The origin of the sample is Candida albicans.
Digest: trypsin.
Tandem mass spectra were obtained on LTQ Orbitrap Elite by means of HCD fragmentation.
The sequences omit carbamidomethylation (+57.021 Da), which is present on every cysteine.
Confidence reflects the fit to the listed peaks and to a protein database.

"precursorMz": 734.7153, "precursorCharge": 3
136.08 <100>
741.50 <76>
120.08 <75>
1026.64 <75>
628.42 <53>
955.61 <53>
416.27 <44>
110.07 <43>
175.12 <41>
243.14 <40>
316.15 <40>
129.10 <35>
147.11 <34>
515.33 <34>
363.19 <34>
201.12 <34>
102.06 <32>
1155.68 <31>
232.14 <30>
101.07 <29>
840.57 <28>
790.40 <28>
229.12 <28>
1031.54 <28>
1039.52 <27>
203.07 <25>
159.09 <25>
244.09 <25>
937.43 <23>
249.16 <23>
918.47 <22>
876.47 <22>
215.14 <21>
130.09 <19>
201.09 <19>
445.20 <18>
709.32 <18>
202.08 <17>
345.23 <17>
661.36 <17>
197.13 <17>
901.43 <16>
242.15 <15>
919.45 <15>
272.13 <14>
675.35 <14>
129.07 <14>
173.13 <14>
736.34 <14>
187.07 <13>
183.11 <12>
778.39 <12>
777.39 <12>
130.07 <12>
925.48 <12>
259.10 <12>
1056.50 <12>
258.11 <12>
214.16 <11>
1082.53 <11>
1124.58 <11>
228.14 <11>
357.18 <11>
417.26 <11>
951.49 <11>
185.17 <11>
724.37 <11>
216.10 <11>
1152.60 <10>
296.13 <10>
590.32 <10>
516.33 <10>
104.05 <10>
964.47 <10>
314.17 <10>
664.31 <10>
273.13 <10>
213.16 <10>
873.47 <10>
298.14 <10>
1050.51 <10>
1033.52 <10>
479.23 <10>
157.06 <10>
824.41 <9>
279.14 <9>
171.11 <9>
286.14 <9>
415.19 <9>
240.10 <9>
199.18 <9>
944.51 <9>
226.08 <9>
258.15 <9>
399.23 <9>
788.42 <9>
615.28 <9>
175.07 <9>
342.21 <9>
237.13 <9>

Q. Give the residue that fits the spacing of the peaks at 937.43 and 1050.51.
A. The distance between the peaks is 113.08, which fits the residue mass of leucine or isoleucine (L/I), 113.08.

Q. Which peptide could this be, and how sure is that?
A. DSNPLHIVYLIDITENSMK
Estimated probability: 0.99

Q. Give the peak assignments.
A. 102.06 = imm. E; 104.05 = imm. M; 110.07 = imm. H; 129.10 = y(1)-H2O; 130.09 = y(1)-NH3; 136.08 = imm. Y; 147.11 = y(1); 175.07 = a(2); 203.07 = b(2); 296.13 = y(5)-NH3++; 479.23 = y(4); 664.31 = b(6); 709.32 = y(6); 777.39 = b(7); 876.47 = b(8); 919.45 = b(16)++; 937.43 = y(8); 1039.52 = b(9); 1050.51 = y(9); 1152.60 = b(10)

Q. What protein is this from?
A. SED5-binding protein 3 (CAALFM_C203410WA, A0A1D8PGX7), residues 342 to 360.